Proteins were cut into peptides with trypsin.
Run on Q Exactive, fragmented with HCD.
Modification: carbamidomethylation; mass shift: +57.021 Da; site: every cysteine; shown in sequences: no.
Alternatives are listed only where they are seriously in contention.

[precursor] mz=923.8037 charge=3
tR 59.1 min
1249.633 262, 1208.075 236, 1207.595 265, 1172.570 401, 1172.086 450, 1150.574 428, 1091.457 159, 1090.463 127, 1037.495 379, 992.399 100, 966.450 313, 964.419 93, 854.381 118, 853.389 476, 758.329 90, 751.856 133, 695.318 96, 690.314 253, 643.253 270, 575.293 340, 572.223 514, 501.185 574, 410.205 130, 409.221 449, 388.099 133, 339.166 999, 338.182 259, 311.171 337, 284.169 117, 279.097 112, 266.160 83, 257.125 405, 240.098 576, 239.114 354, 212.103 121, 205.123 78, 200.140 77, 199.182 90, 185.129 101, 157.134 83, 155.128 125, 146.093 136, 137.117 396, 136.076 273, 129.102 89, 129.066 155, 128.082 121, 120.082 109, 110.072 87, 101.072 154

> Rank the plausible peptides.
QQVAPTDDETGK[Label:13C(6)15N(2)]ELVLALYDYQEK[Label:13C(6)15N(2)]
How sure: confident, 99%
Next best: none close

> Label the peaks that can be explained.
y1 = 155.128 | y2 = 284.169 | y4 = 575.293 | y5 = 690.314 | y6 = 853.389 | y7 = 966.450 | y8 = 1037.495 | y9 = 1150.574 | y10 = 1249.633 | y20 2+ = 1172.086 | y21 2+ = 1207.595 | b2 = 257.125 | y1-H2O = 137.117 | y2-H2O = 266.160 | b2-H2O = 239.114 | b2-NH3 = 240.098 | b3-H2O = 338.182 | b3-NH3 = 339.166 | b4-H2O = 409.221 | b4-NH3 = 410.205 | b13-H2O 2+ = 695.318 | b14-H2O 2+ = 751.856 | a1 = 101.072 | internal LA-CO = 157.134 | internal LA = 185.129 | internal YD = 279.097 | imm(Y) = 136.076

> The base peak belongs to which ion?
Ion b3-NH3 is the peak at m/z 339.166: the first 3 residues (QQV), charge 1+ after loss of ammonia.